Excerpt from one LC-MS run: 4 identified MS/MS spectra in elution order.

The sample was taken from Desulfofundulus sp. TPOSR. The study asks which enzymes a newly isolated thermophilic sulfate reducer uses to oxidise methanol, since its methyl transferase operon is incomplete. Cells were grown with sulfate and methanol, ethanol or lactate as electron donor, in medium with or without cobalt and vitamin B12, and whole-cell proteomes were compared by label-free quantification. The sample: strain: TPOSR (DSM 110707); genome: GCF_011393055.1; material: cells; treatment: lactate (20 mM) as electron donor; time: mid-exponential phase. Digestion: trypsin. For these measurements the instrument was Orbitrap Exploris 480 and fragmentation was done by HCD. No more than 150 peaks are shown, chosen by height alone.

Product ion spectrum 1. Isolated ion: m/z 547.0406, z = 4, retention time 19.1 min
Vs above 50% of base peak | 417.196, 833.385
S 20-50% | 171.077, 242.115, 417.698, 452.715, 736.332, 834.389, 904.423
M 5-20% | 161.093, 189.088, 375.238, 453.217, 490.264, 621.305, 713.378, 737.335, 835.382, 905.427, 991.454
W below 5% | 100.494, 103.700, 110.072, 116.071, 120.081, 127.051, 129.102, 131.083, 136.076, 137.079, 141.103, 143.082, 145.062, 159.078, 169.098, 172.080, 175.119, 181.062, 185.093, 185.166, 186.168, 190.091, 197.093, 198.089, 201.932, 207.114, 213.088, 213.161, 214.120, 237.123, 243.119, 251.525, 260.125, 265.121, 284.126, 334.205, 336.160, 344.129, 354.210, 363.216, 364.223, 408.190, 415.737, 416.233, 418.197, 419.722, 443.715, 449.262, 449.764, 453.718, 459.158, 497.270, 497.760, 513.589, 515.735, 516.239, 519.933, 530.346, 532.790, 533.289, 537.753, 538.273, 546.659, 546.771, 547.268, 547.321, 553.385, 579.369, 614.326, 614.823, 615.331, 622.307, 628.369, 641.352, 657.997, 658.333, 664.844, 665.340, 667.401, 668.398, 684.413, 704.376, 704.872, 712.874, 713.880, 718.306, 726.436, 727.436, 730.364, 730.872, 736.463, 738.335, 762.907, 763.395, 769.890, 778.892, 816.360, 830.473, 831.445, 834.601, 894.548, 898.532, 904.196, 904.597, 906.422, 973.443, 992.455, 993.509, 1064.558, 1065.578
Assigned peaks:
175.12 y1
530.35 y4
667.40 y5
334.21 y5++
830.47 y6
415.74 y6++
993.51 y7
497.27 y7++
1064.56 y8
532.79 y8++
614.33 y9++
664.84 y10++
213.16 b2
185.17 a2
110.07 imm. H
136.08 imm. Y
137.08 imm. Y 13C
186.17 a2 13C
533.29 y8++ 13C
614.82 y9++ 13C
665.34 y10++ 13C
668.40 y5 13C
Peptide: VLIEGTPM[+15.9949]TYAYYHQVKR
Chance of being right: 0.90
Further peaks fit a co-eluting peptide: TSAPDMDSLR (2+), giving b2 189.09, b3 260.13, y3 375.24, y4 490.26, y5 621.31, y6 736.33, y7 833.39, y8 904.42, y9 991.45

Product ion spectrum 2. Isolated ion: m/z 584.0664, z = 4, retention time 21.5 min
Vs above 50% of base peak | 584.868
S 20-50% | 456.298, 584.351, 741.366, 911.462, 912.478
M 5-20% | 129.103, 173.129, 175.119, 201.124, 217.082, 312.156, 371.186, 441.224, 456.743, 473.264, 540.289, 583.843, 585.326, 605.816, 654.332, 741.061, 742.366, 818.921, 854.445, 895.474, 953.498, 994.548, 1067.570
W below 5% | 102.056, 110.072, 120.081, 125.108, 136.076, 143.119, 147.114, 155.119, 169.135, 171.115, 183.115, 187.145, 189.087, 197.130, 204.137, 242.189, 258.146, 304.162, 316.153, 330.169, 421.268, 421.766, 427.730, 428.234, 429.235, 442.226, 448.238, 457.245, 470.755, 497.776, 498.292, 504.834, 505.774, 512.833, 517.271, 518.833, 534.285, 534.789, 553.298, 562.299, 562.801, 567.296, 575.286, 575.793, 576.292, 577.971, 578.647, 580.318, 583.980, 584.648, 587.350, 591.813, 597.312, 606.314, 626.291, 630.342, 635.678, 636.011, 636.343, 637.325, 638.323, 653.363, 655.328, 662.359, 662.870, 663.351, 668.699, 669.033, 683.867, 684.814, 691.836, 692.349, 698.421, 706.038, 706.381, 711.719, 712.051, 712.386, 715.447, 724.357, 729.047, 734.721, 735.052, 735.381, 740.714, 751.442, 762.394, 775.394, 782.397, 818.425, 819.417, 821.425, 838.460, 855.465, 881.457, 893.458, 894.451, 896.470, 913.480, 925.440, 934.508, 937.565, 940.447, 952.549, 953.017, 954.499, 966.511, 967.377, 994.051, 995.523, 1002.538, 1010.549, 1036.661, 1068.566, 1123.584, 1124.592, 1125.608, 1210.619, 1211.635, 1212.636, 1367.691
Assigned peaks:
175.12 y1
304.16 y2
441.22 y3
540.29 y4
654.33 y5
741.37 y6
371.19 y6++
854.45 y7
427.73 y7++
911.46 y8
1010.55 y9
505.77 y9++
1067.57 y10
534.29 y10++
691.84 y14++
818.43 y17++
953.02 y19++
635.68 y19+++
1002.54 y20++
668.70 y20+++
711.72 y21+++
740.71 y22+++
201.12 b2
330.17 b3
429.24 b4
698.42 b6
662.36 b14++
893.46 y8-H2O
894.45 y8-NH3
183.12 b2-H2O
312.16 b3-H2O
653.36 b14-H2O++
173.13 a2
143.12 int(GL-CO)
171.12 int(GL)
189.09 int(SE-CO)
217.08 int(SE)
258.15 int(GLS)
316.15 int(SEV)
102.06 imm. E
110.07 imm. H
428.23 y7++ 13C
442.23 y3 13C
534.79 y10++ 13C
636.01 y19+++ 13C
636.34 y19+++ 13C2
669.03 y20+++ 13C
712.05 y21+++ 13C
712.39 y21+++ 13C2
742.37 y6 13C
818.92 y17++ 13C
819.42 y17++ 13C2
1068.57 y10 13C
Peptide: LSEVLRPGVGSGNGVGLSNVHER
Chance of being right: 0.99

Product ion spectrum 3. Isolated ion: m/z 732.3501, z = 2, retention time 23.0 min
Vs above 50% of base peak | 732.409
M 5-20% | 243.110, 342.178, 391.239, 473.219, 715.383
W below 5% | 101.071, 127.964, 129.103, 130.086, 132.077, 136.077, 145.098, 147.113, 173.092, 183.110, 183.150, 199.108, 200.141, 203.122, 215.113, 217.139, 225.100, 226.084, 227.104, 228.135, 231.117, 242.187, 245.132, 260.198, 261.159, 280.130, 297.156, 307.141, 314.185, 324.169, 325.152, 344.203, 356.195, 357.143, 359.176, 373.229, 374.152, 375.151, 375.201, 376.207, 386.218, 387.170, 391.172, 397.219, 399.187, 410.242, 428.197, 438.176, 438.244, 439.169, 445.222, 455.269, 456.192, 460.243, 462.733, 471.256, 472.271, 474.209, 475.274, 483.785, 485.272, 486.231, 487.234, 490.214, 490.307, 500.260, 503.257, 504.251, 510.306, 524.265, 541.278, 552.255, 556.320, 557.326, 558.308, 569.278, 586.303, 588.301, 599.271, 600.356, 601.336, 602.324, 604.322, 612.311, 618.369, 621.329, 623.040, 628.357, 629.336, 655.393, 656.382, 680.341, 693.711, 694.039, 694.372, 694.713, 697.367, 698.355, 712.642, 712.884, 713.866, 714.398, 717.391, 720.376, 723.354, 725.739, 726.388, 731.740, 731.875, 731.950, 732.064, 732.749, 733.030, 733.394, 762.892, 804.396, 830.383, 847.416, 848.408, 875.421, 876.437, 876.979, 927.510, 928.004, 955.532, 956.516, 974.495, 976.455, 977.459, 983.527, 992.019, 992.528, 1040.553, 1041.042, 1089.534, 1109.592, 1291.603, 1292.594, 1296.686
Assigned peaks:
147.11 y1
261.16 y2
375.20 y3
503.26 y4
602.32 y5
847.42 y7
976.46 y8
1089.53 y9
1291.60 y11
173.09 b2
375.15 b4
129.10 y1-H2O
130.09 y1-NH3
486.23 y4-NH3
830.38 y7-NH3
357.14 b4-H2O
599.27 b6-H2O
145.10 a2
101.07 imm. Q
376.21 y3 13C
977.46 y8 13C
Peptide: TASDIENMVQNNK
Chance of being right: 0.90

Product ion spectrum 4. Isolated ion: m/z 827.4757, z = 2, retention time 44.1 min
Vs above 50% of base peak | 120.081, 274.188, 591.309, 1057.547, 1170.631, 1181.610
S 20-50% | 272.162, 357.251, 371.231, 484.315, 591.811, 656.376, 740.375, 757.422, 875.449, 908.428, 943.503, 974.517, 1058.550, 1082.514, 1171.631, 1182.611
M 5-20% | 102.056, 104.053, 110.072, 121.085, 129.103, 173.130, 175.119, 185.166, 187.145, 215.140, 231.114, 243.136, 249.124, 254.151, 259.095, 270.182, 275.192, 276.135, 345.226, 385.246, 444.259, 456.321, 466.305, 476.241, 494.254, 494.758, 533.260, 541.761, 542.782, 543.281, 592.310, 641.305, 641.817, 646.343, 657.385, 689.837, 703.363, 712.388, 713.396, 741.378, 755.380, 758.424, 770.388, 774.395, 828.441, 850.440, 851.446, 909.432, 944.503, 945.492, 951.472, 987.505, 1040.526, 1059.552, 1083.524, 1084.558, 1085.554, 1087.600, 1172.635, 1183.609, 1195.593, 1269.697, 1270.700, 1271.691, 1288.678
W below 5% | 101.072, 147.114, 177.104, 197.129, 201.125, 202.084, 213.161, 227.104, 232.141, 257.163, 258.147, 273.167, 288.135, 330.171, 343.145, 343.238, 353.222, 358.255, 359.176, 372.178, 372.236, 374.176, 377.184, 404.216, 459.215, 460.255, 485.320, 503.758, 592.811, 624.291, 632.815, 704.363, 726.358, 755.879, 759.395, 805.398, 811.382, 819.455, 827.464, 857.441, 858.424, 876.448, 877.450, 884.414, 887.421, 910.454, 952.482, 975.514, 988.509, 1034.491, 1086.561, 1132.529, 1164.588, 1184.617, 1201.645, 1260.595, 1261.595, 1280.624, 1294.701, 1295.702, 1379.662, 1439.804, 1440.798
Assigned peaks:
175.12 y1
232.14 y2
345.23 y3
460.26 y4
656.38 y6
757.42 y7
943.50 y8
1057.55 y9
1170.63 y10
1269.70 y11
1439.80 y13
215.14 b2
272.16 b3
385.25 b4
484.32 b5
1040.53 y9-NH3
197.13 b2-H2O
254.15 b3-H2O
466.31 b5-H2O
187.15 a2
357.25 a4
456.32 a5
270.18 int(GLV)
371.23 int(TGLV)
273.17 b3 13C
358.26 a4 13C
372.24 int(TGLV) 13C
485.32 b5 13C
657.39 y6 13C
758.42 y7 13C
944.50 y8 13C
1058.55 y9 13C
1059.55 y9 13C2
1171.63 y10 13C
1172.64 y10 13C2
1270.70 y11 13C
1440.80 y13 13C
Peptide: ITGLVINWTPVDLGR
Chance of being right: 0.99
Further peaks fit a co-eluting peptide: VFEHQVPGGMISNLVTQLEEQK (3+), giving y1 147.11, y3 404.22, y4 533.26, b5 641.31, y5 646.34, b6 740.38, y7 875.45, b9 951.47, y8 974.52, b10 1082.51, y9 1087.60, b11 1195.59, y10 1201.65, y11 1288.68